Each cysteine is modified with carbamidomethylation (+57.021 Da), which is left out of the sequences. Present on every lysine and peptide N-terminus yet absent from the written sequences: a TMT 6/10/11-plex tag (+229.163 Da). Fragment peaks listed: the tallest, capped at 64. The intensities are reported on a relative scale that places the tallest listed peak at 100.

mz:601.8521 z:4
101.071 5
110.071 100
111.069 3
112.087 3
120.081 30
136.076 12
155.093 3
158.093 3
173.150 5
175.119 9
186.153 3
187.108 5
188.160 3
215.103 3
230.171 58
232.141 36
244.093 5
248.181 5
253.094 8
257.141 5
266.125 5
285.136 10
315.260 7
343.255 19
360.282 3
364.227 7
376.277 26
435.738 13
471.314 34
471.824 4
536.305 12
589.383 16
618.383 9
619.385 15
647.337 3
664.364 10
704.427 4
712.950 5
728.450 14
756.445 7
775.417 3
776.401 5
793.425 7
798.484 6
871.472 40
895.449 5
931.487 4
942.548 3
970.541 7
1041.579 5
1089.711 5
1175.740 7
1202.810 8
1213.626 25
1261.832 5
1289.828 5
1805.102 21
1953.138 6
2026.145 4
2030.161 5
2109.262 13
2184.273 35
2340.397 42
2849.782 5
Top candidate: LIKEFSIYM[Oxidation]TKDGR, 0.99
Chemical formula: C101[13C]12H185N22[15N]3O29S
Theoretical neutral mass: 2403.3804 Da
Precursor error: -0.5 ppm
Bonds covered: 7 of 13
Order taken from the database: I2-E4, S6-I7, Y8-T10, K11-D12
Assignments: 112.087 (imm R-NH3), 120.081 (imm F), 136.076 (imm Y), 158.093 (y1-NH3), 175.119 (y1), 230.171 (cleaved tag), 232.141 (y2), 315.260 (a1), 343.255 (b1), 471.824 (b4(2+)), 704.427 (y4), 1089.711 (b5), 1261.832 (a7), 1289.828 (b7), 2109.262 (b12-CH4SO)

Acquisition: The sample was taken from Homo sapiens. Experimental condition: strain: iPSC line with NKX2-1 GFP and SFTPC tdTomato reporters; material: iPSC-derived alveolar epithelial type 2 cells; genotype: doxycycline-inducible KRAS G12D in AAVS1; extract: whole proteome; tmt mix: doxycycline vs vehicle. Protease: trypsin. Spectra from Q Exactive HF-X. The software merged each recognised isotope cluster into one peak at charge 1.